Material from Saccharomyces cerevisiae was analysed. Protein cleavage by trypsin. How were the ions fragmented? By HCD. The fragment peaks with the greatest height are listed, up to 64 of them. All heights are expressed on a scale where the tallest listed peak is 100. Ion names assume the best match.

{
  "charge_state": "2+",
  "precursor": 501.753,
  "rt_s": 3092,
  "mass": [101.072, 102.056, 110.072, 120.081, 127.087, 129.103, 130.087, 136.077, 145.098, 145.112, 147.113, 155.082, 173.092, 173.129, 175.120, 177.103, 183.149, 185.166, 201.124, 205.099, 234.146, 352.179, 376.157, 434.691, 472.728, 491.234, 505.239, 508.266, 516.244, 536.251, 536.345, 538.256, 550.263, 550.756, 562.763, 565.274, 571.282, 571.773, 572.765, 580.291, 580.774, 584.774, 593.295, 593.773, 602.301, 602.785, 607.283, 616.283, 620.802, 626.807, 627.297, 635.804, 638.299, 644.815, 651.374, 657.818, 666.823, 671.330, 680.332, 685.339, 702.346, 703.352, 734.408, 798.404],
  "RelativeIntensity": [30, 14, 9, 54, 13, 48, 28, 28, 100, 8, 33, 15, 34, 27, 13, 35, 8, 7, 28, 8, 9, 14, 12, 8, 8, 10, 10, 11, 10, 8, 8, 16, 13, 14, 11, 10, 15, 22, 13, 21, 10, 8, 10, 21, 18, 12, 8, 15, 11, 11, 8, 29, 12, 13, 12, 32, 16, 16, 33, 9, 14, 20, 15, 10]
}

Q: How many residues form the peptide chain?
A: The peptide is 8 residues long.

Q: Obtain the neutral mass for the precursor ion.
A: 1001.491 Da, i.e. (m/z − 1.00728) × 2.

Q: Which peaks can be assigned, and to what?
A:
- 120.081: F immonium
- 129.103: y1-H2O
- 130.087: y1-NH3
- 136.077: Y immonium
- 147.113: y1
- 177.103: a2
- 205.099: b2
- 516.244: b5-CH4SO
- 536.345: y4
- 651.374: y5
- 734.408: y6-CH4SO
- 798.404: y6

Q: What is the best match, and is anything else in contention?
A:
#1 GFM(ox)DLLYK: almost certain

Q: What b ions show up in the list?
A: b2.

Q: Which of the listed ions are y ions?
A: y1, y4, y5 and y6.